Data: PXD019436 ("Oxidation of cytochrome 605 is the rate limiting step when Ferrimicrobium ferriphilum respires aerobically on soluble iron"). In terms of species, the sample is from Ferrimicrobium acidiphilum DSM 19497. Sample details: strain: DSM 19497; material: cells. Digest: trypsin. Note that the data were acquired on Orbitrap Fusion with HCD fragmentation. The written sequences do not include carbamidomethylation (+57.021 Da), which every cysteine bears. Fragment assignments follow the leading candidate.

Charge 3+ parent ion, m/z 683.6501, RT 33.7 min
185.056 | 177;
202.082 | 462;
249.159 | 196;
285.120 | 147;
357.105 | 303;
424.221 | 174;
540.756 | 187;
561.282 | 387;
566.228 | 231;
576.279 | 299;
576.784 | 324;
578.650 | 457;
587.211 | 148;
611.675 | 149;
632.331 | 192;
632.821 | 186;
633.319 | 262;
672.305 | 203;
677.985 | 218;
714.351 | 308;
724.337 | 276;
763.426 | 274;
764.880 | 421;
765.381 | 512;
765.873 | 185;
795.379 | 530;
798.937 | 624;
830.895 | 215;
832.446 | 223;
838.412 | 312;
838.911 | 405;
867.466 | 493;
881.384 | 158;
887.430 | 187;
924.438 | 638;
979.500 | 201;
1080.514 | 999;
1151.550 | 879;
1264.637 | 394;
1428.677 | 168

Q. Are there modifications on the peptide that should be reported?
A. No modification to report.

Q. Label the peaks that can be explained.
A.
1080.514	y9
1151.550	y10
924.438	y16^2
795.379	y6
765.381	y13^2 13C
202.082	b2
764.880	y13^2
838.911	y14^2 13C
1264.637	y11
561.282	y4
576.784	y10^2 13C
838.412	y14^2
714.351	y12^2
357.105	b4-NH3
576.279	y10^2
724.337	y5
633.319	y11^2 13C
677.985	precursor-NH3^3
540.756	y9^2
632.821	y11^2
185.056	b2-NH3
424.221	y3

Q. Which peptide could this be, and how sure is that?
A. SNGDFTYLAGDIAYHYNK
Assignment confidence: confident, 99%

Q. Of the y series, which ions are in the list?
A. y3, y4, y5, y6, y9, y10, y11, y12, y13, y14 and y16.

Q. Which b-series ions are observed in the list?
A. b2.

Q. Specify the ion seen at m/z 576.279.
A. Assignment for m/z 576.279: y10^2, i.e. the last 10 residues (AGDIAYHYNK), charge 2+.